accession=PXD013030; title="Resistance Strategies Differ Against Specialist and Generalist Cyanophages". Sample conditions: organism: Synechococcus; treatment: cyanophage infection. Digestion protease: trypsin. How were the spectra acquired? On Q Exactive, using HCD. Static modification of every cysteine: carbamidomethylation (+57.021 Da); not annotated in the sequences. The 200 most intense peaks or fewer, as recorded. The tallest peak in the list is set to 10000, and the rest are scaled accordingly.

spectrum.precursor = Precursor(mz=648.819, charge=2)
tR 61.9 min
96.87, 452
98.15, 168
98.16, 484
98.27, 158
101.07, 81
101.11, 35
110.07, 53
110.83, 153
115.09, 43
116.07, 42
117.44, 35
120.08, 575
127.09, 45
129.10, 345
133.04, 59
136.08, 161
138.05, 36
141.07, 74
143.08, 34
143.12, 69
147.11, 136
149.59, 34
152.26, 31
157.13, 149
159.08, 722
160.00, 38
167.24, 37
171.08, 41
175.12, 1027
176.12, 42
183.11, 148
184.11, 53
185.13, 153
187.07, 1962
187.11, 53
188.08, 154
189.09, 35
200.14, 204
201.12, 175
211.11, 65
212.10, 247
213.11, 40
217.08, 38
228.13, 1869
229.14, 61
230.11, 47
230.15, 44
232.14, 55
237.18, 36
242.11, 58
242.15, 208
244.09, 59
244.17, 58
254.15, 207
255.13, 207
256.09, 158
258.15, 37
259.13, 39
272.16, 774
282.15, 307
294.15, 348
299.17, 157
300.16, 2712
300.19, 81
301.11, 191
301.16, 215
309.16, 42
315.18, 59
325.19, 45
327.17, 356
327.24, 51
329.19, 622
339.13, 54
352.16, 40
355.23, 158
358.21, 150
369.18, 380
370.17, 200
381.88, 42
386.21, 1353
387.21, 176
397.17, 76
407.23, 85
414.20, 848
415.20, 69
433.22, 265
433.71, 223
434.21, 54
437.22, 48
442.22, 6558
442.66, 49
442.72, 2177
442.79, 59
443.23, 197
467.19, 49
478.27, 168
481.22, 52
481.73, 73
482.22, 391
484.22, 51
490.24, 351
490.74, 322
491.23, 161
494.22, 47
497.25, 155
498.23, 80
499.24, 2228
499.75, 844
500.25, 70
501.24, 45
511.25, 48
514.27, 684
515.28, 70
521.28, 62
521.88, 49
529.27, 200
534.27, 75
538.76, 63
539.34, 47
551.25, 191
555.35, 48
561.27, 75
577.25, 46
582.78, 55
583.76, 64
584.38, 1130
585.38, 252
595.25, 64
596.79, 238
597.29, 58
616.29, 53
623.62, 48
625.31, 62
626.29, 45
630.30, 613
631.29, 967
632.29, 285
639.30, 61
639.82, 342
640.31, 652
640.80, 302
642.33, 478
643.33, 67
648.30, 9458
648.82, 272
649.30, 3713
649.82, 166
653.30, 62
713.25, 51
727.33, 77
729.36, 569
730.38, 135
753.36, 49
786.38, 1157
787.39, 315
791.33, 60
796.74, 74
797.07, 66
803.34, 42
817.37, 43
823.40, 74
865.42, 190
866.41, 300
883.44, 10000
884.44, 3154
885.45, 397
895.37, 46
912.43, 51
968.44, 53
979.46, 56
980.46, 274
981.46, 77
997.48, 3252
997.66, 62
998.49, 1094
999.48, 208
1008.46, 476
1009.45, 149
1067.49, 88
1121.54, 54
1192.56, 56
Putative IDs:
1. DAINPGSQQGPGR, probability 0.99
Residues the ladder does not order: D1-A2
Matched peaks: y1 at 175.12; y2 at 232.14; y3 at 329.19; y4 at 386.21; y5 at 514.27; y6 at 642.33; y7 at 729.36; y8 at 786.38; y9 at 883.44; y9^2 at 442.22; y10 at 997.48; y10^2 at 499.24; b2 at 187.07; b3 at 300.16; b4 at 414.20; b5 at 511.25; b10 at 968.44; y5-17 at 497.25; y6-17 at 625.31; y9-18 at 865.42; y9-17 at 866.41; y9-18^2 at 433.22; y9-17^2 at 433.71; y10-18 at 979.46; y10-17 at 980.46; y10-18^2 at 490.24; b3-18 at 282.15; b4-17 at 397.17; b6-17 at 551.25; a2 at 159.08; a3 at 272.16; precursor-17^2 at 640.31; precursor^2 at 648.82; int. AI-28 at 157.13; int. NP-28 at 184.11; int. AI at 185.13; int. IN-28 at 200.14; int. NP at 212.10; int. IN at 228.13; int. PGS at 242.11; int. AIN at 299.17; int. INP at 325.19; int. PGSQ at 370.17; int. PGSQQ at 498.23; Q immonium at 101.07; y1 13C at 176.12; b2 13C at 188.08; int. NP 13C at 213.11; int. IN 13C at 229.14; b3 13C at 301.16; y9^2 13C at 442.72; y9^2 13C2 at 443.23; y10-18^2 13C at 490.74; y10-18^2 13C2 at 491.23; y10^2 13C at 499.75; y10^2 13C2 at 500.25; y5 13C at 515.28; precursor-17^2 13C at 640.80; y6 13C at 643.33; y8 13C at 787.39; y9 13C at 884.44; y9 13C2 at 885.45; y10-17 13C at 981.46; y10 13C at 998.49; y10 13C2 at 999.48